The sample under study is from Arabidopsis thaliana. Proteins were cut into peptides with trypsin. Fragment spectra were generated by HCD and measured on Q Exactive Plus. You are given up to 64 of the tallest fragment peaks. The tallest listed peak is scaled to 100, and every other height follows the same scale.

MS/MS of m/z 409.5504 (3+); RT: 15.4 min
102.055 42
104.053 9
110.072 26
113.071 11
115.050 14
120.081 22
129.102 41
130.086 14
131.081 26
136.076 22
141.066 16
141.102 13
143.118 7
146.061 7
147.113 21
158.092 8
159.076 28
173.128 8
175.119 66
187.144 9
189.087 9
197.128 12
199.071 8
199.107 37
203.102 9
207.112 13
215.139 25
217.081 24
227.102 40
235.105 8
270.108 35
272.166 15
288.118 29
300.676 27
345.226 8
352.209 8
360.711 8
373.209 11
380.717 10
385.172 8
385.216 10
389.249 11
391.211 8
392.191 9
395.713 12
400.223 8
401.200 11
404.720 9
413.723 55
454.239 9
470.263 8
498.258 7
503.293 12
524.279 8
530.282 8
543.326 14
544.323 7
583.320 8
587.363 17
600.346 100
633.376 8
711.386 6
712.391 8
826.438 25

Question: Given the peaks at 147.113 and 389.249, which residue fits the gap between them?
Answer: For a gap of 242.136, the match is lysine (K) with a diglycine remnant of ubiquitin, with residue mass 242.138.

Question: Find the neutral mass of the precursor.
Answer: Applying (m/z − 1.00728) × 3 yields 1225.629 Da.

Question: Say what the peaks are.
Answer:
ion	m/z
Imm-E	102.055
y1-H2O	129.102
y1-NH3	130.086
a2	131.081
b2-H2O	141.066
y1	147.113
b2	159.076
b3-H2O	270.108
b3	288.118
y4 2+	300.676
a4	373.209
y2	389.249
b4	401.200
y6-H2O 2+	404.720
y6 2+	413.723
int PNK[GG]	454.239
y7 2+	470.263
b5	498.258
y3	503.293
y4-NH3	583.320
y4	600.346
y6	826.438

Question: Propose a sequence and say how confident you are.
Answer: ASEIPEPNK[GG]K
Estimated confidence: secure